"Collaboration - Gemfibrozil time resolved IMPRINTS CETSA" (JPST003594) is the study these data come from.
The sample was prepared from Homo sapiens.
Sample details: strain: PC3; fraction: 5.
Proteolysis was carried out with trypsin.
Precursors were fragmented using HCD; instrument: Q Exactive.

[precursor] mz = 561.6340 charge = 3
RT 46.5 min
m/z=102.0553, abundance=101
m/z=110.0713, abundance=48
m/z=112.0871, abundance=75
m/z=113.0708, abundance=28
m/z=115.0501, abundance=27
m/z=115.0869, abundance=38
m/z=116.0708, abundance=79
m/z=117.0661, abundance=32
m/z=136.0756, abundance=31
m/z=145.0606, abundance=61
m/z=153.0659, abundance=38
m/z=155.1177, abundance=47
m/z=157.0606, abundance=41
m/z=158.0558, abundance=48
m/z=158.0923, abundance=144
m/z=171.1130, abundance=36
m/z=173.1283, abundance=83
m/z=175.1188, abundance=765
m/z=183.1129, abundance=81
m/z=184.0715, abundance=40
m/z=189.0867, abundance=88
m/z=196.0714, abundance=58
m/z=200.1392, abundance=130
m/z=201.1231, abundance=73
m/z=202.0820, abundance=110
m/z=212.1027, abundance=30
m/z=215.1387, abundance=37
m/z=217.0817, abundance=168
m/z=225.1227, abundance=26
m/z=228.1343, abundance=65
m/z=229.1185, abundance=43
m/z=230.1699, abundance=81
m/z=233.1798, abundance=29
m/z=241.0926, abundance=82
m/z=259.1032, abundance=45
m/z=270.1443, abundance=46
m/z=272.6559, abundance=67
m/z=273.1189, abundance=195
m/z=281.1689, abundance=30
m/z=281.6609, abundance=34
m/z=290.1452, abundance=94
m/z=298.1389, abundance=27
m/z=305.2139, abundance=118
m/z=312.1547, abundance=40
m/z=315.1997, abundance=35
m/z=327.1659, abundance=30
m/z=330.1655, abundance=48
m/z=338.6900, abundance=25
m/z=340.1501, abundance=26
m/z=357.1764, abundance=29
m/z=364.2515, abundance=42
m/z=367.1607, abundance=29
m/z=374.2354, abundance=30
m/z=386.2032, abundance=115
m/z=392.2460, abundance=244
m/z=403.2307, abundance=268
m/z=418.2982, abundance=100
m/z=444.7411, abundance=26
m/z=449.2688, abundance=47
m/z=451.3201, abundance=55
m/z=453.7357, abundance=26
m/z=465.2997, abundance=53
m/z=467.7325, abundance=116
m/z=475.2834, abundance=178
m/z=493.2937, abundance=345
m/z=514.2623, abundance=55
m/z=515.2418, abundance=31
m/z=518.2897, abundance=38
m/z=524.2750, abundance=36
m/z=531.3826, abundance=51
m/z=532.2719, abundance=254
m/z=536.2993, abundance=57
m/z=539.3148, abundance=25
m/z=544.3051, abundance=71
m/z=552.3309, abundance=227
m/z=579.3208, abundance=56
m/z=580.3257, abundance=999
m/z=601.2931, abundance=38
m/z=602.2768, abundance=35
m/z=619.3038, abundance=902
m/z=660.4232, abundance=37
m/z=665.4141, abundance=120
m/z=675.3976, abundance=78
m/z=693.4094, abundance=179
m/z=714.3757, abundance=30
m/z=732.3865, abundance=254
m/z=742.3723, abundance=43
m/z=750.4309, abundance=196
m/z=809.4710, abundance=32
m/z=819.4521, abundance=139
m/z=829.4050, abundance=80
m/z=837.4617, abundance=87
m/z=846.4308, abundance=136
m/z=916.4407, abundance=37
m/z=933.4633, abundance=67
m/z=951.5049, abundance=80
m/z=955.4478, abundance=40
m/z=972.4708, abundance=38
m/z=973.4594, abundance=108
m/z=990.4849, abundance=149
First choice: (+304.21)-STSLGSNLSELDR
Reliability: 0.99
Calculated monoisotopic mass: 1681.8807 Da
Precursor error: -0.3 ppm
Bonds covered: 12 of 12
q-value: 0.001
Protein match: Paxillin (PXN, P49023)
Protein's organism: Homo sapiens
Residues whose order the peaks leave open: none
Peak identities: 102.0553 = immonium E, 112.0871 = immonium R-NH3, 117.0661 = int. GS-CO, 145.0606 = int. GS, 158.0923 = y1-NH3, 171.1130 = int. LG, 173.1283 = int. SL-CO, 175.1188 = y1, 183.1129 = int. SL-H2O, 184.0715 = int. SN-H2O, 189.0867 = int. TS, 200.1392 = int. NL-CO, 201.1231 = int. SL, 202.0820 = int. SN, 217.0817 = int. SE, 228.1343 = int. NL, 229.1185 = int. LD, 241.0926 = int. GSN-H2O, 259.1032 = int. GSN, 273.1189 = y2-NH3, 290.1452 = y2, 305.2139 = tag ion, 312.1547 = int. LSE-H2O, 330.1655 = int. LSE, 364.2515 = a1, 386.2032 = y3-NH3, 392.2460 = b1, 403.2307 = y3, 465.2997 = a2, 475.2834 = b2-H2O, 493.2937 = b2, 514.2623 = y4-H2O, 515.2418 = y4-NH3, 532.2719 = y4, 552.3309 = a3, 580.3257 = b3, 601.2931 = y5-H2O, 602.2768 = y5-NH3, 619.3038 = y5, 665.4141 = a4, 675.3976 = b4-H2O, 693.4094 = b4, 714.3757 = y6-H2O, 732.3865 = y6, 750.4309 = b5, 809.4710 = a6, 819.4521 = b6-H2O, 829.4050 = y7-NH3, 837.4617 = b6, 846.4308 = y7, 916.4407 = y8-NH3, 933.4633 = y8, 951.5049 = b7, 972.4708 = y9-H2O, 973.4594 = y9-NH3, 990.4849 = y9